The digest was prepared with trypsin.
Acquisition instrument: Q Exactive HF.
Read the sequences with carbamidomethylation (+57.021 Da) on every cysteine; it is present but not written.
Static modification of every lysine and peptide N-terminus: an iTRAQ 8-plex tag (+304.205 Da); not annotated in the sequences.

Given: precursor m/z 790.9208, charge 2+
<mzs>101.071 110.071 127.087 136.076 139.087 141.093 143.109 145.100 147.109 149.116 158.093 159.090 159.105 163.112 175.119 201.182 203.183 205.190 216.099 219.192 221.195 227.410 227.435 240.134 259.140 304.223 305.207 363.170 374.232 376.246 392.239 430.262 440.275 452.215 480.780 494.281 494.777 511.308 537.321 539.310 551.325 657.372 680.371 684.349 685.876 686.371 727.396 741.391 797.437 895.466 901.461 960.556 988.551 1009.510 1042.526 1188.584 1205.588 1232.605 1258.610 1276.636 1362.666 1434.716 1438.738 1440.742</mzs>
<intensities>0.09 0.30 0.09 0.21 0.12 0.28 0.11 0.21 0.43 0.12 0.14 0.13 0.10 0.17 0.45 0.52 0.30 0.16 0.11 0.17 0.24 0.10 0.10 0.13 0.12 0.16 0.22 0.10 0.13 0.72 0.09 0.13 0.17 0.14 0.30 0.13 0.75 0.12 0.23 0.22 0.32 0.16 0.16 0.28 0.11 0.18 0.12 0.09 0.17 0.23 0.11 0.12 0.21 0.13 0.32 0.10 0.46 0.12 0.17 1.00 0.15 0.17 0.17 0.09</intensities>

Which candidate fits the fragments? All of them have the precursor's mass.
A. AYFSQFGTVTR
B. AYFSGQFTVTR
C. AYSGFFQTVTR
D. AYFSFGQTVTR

Result: A, AYFSQFGTVTR. Counting the matched b and y ions gives 9 for A, 7 for B, 5 for C and 7 for D.

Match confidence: 99%
Explained peaks:
b1 376.246
y10 1205.588
y1 175.119
y9 1042.526
y8 895.466
b2 539.310
immonium Y 136.076
b3 686.371
y6 680.371
y1-NH3 158.093
a2 511.308
y2-NH3 259.140
b5 901.461
b8-H2O 1188.584
immonium Q 101.071